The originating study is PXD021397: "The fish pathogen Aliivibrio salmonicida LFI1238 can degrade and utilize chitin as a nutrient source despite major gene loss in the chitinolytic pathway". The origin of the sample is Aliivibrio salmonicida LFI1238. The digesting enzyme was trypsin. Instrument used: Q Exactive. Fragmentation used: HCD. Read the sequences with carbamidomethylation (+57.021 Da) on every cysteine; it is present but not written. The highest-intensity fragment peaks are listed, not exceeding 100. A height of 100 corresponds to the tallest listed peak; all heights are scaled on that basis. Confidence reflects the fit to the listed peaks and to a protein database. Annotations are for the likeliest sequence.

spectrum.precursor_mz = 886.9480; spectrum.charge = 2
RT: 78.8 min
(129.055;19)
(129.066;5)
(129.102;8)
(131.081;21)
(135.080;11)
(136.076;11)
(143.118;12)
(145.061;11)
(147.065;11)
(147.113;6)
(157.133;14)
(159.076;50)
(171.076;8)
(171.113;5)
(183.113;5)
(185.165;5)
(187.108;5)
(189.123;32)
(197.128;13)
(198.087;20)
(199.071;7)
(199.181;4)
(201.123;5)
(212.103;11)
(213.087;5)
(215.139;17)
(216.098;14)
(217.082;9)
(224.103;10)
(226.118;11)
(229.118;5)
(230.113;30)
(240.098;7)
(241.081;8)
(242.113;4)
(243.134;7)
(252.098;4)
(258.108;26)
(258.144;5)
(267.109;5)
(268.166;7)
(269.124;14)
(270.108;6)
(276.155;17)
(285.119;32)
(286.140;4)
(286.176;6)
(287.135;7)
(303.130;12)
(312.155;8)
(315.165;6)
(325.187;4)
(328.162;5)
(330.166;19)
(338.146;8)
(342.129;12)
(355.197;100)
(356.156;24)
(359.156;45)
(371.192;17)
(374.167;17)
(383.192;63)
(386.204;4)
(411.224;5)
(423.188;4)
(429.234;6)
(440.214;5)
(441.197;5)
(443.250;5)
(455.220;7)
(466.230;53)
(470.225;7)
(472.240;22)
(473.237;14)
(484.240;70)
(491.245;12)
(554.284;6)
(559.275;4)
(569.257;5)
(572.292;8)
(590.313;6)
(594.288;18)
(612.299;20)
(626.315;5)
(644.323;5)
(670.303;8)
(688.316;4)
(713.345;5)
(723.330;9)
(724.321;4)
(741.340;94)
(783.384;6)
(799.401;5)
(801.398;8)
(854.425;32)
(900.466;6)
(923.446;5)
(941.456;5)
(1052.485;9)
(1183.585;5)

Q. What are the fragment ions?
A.
189.123  y2
276.155  y3
491.245  y6
590.313  y7
199.071  b2
270.108  b3
383.192  b4
484.240  b5
612.299  b6
741.340  b7
854.425  b8
941.456  b9
1183.585  b11
171.113  y2-H2O
258.144  y3-H2O
386.204  y5-H2O
473.237  y6-H2O
252.098  b3-H2O
466.230  b5-H2O
594.288  b6-H2O
723.330  b7-H2O
724.321  b7-NH3
923.446  b9-H2O
1052.485  b10-H2O
171.076  a2
242.113  a3
355.197  a4
713.345  a7
198.087  int. SGA-H2O
212.103  int. ASA-H2O
216.098  int. SGA
230.113  int. ASA
268.166  int. AIT-H2O
286.176  int. AIT
287.135  int. GASA
303.130  int. SGAS
312.155  int. ELS-H2O
315.165  int. VSGA
330.166  int. ELS
359.156  int. TQE
371.192  int. QEL
429.234  int. SEIV
443.250  int. LSEI
472.240  int. ITQE

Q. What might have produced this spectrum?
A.
  (-17.03)-QSAITQELSEIVSGASAV: 99%

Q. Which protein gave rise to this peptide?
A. ATP synthase gamma chain (atpG, B6EHG5), residues 271 to 288.

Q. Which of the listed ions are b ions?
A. b2, b3, b4, b5, b6, b7, b8, b9 and b11.